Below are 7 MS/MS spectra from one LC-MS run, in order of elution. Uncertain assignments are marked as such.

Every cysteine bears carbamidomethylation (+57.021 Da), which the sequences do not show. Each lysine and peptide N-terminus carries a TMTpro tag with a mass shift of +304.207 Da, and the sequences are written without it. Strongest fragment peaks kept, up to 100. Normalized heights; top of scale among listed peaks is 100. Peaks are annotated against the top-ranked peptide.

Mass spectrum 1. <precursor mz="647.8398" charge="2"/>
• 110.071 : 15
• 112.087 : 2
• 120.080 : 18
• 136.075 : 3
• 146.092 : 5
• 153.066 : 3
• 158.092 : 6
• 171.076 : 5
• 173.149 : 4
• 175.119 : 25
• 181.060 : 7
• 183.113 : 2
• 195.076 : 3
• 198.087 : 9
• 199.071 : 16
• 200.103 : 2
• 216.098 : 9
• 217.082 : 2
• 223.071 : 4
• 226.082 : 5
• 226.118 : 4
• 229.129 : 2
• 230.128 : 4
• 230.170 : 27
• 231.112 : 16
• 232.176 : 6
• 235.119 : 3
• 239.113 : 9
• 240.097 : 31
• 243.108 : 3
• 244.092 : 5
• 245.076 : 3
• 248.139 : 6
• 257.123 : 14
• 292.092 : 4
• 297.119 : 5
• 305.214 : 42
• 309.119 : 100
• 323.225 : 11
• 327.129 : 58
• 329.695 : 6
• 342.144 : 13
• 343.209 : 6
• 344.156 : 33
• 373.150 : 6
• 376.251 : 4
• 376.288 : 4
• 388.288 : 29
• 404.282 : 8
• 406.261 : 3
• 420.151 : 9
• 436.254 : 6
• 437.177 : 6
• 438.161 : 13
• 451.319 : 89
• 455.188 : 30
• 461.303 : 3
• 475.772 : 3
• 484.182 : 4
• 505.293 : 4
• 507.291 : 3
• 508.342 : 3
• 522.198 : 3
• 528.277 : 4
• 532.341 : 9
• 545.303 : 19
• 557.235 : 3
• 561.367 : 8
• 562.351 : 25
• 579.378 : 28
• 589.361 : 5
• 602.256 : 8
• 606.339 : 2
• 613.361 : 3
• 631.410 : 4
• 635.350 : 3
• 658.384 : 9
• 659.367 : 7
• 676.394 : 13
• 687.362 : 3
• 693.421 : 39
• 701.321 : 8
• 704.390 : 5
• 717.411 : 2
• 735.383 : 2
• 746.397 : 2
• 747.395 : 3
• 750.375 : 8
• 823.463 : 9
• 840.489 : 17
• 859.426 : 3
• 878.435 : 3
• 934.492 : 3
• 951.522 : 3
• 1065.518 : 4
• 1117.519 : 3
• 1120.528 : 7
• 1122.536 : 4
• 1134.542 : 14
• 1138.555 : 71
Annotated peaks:
ion	m/z
immonium R-NH3	112.09
y(1)-NH3+	158.09
y(1)+	175.12
whole tag	305.21
b(1)+	436.25
b(2)+	507.29
y(4)-NH3+	528.28
y(4)+	545.30
b(3)+	635.35
b(4)+	750.38
y(7)+	859.43
b(5)+	878.44
Top candidate: MAQDQLER
Probability correct: 75%

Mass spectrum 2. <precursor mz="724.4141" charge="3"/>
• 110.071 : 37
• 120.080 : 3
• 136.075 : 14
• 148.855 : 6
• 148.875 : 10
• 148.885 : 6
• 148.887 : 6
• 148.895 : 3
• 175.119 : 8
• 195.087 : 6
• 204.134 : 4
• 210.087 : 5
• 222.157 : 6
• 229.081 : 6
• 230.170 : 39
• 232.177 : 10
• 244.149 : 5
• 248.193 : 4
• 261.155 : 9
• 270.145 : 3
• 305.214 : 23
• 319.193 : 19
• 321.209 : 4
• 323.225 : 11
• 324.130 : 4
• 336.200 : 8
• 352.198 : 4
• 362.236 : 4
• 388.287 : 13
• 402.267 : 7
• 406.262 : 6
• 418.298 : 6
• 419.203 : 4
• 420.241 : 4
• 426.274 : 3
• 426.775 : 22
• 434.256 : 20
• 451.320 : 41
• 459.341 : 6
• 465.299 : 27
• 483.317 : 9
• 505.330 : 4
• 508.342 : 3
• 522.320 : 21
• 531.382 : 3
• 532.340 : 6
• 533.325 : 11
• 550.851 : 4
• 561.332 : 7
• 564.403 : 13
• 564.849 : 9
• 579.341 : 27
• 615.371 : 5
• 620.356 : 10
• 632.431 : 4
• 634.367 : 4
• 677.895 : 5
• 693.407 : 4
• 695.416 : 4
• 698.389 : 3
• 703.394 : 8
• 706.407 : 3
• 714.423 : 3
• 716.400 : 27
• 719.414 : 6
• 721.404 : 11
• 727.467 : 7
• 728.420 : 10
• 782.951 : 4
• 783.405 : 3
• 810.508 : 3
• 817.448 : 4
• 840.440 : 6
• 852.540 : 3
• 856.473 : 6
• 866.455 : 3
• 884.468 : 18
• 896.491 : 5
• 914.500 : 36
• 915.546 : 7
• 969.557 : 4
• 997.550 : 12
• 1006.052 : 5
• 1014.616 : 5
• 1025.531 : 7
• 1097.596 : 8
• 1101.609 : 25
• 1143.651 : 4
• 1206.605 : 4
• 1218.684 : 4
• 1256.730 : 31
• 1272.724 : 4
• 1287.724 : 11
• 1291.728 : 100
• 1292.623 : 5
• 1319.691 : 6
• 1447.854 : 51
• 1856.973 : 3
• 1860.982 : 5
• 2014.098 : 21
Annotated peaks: none
Top candidate: unknown
A peptide near this m/z would explain some peaks: EVSTYIK (2+), giving y(1)+ 451.32, b(2)+ 533.33, y(2)+ 564.40, b(3)+ 620.36, b(4)+ 721.40, y(3)+ 727.47, b(5)+ 884.47, y(5)+ 915.55, b(6)+ 997.55, y(6)+ 1014.62

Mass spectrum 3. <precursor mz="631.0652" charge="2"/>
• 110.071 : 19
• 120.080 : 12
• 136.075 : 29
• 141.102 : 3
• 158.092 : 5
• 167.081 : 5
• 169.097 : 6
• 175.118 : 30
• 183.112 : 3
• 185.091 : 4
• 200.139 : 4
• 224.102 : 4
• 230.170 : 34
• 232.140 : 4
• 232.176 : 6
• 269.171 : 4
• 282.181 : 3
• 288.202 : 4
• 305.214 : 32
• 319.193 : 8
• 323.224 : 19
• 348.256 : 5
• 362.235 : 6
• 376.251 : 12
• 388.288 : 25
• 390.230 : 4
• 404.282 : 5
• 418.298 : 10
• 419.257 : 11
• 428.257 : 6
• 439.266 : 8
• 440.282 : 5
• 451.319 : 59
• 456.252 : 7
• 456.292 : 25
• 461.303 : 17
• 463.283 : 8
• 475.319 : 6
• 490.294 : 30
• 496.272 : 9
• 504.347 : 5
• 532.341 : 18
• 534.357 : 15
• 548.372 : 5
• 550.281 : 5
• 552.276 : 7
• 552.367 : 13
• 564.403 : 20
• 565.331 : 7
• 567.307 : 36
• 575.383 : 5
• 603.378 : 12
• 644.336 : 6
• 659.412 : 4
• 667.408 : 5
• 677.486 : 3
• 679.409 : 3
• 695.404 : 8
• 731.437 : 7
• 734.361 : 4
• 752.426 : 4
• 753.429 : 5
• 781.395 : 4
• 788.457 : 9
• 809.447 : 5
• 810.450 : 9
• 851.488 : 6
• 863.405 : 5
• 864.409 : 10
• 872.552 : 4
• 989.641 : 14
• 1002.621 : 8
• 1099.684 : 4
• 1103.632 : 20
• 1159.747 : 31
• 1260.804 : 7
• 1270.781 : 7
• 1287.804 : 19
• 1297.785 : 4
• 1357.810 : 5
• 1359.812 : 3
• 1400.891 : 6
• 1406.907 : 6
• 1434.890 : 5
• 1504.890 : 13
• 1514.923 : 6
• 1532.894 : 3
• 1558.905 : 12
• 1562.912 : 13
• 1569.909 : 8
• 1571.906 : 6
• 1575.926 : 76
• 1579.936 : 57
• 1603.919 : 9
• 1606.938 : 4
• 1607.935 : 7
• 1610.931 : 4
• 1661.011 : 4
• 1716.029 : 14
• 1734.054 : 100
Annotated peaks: none
Top candidate: no confident match

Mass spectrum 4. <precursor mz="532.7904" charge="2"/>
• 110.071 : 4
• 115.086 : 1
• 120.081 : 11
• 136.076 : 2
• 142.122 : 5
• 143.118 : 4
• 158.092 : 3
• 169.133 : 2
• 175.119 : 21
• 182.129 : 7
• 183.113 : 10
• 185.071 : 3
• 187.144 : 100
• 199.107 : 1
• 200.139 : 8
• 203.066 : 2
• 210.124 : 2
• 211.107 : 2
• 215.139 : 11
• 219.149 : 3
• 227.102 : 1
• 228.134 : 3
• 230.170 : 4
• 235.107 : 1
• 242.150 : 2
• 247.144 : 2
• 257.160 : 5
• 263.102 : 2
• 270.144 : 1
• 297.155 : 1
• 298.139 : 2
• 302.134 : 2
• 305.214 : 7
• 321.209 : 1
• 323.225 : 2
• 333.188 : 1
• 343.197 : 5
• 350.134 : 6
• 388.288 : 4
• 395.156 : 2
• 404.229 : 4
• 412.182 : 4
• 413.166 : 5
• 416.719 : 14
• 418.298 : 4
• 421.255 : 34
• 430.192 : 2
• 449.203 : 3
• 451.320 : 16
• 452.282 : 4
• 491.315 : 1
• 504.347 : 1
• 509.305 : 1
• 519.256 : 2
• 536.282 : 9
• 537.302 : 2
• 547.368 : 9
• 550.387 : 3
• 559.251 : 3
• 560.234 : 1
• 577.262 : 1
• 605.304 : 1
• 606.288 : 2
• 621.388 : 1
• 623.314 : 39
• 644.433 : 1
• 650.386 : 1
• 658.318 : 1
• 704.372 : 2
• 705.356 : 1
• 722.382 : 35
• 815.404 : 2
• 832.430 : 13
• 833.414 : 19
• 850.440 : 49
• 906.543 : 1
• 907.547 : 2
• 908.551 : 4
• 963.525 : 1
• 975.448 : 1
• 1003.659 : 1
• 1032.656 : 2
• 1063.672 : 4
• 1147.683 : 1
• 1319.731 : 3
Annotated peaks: none
Top candidate: no reliable match

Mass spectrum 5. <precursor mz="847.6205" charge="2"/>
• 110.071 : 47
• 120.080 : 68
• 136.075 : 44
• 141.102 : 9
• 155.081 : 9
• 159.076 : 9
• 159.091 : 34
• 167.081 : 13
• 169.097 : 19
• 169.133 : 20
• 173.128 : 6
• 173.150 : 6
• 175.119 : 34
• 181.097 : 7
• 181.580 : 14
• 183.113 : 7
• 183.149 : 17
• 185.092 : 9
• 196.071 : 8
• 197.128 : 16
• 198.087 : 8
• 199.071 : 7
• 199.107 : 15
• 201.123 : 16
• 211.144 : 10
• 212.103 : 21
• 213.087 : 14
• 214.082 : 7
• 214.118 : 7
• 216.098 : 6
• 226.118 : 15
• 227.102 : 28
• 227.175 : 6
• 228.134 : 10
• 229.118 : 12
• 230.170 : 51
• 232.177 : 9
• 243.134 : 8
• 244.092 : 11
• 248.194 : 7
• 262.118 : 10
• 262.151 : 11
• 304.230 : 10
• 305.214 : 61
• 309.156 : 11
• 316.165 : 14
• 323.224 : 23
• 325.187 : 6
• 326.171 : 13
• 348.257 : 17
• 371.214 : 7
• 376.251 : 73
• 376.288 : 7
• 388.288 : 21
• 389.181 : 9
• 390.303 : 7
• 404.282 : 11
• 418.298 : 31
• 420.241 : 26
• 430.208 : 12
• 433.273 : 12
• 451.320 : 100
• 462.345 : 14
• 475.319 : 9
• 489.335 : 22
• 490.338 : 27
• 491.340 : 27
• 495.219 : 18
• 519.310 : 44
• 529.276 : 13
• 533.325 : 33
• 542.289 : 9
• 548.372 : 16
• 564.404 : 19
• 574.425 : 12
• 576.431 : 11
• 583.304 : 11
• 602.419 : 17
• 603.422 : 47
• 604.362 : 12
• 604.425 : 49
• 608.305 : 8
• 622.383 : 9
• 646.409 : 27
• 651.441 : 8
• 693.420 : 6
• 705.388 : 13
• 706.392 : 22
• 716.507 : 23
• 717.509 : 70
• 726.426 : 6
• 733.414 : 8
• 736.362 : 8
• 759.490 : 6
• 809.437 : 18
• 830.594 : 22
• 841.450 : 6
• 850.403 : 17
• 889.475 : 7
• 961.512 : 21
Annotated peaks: none
Top candidate: not identified

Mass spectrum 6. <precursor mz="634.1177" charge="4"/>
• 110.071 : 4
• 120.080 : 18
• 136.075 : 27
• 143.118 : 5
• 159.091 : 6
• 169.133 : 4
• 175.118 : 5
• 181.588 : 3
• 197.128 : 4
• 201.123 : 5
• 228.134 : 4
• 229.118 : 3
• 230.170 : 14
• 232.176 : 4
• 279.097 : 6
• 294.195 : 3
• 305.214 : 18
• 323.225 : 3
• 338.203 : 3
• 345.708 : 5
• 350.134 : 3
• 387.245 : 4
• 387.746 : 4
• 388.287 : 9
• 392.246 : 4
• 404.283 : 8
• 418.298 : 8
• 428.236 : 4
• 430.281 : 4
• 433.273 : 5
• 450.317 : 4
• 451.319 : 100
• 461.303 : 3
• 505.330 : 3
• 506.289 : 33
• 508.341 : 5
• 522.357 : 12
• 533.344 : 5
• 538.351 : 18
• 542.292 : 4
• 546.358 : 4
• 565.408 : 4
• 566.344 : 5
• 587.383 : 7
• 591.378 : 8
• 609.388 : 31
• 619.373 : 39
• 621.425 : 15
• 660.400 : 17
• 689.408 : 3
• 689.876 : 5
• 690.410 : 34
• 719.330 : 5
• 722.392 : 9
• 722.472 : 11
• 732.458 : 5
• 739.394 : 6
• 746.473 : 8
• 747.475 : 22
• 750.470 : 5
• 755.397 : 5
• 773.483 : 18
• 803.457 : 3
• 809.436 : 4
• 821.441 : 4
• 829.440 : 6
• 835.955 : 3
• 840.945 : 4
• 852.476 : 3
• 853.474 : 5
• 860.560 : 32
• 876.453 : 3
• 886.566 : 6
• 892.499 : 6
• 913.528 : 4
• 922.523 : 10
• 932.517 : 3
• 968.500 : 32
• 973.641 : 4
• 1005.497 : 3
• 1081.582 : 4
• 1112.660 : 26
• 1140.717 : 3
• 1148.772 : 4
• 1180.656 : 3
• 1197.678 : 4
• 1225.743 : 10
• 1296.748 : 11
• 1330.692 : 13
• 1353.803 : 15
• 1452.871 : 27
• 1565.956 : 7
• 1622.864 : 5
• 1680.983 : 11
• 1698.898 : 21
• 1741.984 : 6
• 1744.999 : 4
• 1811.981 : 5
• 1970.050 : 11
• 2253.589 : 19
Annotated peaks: none
Top candidate: no reliable match

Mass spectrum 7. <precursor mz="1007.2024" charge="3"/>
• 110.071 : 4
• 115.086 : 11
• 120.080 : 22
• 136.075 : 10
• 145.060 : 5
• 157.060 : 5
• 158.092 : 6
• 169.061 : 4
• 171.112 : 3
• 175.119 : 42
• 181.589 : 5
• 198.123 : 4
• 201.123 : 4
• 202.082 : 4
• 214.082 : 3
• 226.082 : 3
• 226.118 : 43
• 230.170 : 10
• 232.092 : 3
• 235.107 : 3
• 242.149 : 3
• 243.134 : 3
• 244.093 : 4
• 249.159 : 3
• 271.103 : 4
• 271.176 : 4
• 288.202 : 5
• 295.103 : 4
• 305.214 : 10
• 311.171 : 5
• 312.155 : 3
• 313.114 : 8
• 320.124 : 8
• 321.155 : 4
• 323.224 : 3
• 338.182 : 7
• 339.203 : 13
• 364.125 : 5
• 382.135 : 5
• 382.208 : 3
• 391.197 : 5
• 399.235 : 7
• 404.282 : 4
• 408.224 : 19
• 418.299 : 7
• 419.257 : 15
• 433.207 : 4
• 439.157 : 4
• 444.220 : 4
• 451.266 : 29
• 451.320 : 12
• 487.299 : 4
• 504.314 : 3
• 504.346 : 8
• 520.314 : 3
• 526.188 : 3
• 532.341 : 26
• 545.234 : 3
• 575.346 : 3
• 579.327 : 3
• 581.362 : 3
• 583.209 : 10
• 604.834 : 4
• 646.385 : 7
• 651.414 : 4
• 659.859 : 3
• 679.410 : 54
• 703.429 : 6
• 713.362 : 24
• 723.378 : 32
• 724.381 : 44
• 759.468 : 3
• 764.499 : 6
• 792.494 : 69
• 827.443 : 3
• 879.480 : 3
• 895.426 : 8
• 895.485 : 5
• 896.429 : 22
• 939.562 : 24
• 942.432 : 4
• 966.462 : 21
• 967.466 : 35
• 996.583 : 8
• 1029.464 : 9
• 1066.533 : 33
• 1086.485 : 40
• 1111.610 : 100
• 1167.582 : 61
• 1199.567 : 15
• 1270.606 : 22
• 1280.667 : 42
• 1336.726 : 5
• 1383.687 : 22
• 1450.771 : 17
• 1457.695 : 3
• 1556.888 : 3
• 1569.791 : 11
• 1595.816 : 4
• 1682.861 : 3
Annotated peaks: none
Top candidate: no reliable match
A peptide near this m/z would explain some peaks: NIFIFGDPQLSVIALGSNDFDIYR (3+), giving y(1)+ 175.12, y(2)+ 338.18, y(3)+ 451.27, b(2)+ 532.34, b(3)+ 679.41, y(5)+ 713.36, b(4)+ 792.49, b(5)+ 939.56, y(7)+ 942.43, b(6)+ 996.58, y(8)+ 1029.46, y(9)+ 1086.49, b(7)+ 1111.61, y(10)+ 1199.57, y(11)+ 1270.61, b(9)+ 1336.73, y(12)+ 1383.69, y(14)+ 1569.79

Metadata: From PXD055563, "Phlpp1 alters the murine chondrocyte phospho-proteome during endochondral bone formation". Species: Mus musculus. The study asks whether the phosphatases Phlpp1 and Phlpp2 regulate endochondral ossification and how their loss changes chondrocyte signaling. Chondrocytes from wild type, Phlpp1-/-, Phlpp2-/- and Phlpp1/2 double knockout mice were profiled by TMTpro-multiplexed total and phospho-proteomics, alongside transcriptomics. Experimental condition: material: chondrocytes; extract: total protein (unenriched); fraction: 05. Proteins were subjected to digestion with trypsin. Instrument: Orbitrap Fusion Lumos.